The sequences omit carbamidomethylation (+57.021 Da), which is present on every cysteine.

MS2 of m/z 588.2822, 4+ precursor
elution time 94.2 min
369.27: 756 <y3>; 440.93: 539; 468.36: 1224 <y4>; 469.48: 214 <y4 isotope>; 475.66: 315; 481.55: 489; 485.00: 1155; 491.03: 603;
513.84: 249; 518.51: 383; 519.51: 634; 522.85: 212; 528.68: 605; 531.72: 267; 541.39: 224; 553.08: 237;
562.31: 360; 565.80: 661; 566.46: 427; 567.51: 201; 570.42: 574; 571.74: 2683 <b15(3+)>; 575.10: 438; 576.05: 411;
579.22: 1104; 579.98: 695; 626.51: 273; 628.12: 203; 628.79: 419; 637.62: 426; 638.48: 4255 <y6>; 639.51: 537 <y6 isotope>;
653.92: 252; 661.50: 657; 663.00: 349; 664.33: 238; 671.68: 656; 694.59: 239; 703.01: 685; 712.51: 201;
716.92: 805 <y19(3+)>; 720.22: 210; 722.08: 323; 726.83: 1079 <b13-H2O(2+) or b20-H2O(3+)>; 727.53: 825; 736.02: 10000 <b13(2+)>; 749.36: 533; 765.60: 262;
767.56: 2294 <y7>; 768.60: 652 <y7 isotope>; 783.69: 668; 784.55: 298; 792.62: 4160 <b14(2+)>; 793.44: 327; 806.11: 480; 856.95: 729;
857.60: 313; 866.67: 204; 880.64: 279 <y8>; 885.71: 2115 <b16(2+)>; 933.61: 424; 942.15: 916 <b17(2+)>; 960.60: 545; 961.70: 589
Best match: DSDDATHSHQFTQIEGLVVDK[+8.0142]
Match confidence: secure, 99%
Chemical formula: C93[13C]6H152N26[15N]2O38; Precursor mass error: +1.4 ppm; From protein: Phenylalanine--tRNA ligase alpha subunit (pheS, A6QG39)

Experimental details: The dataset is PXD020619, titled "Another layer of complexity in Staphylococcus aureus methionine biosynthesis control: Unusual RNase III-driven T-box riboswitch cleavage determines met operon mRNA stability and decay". The sample under study is from Staphylococcus aureus subsp. aureus str. Newman. The sample was digested using trypsin. Precursor fragmentation: CID. Fragment m/z values are accurate only to about 0.5.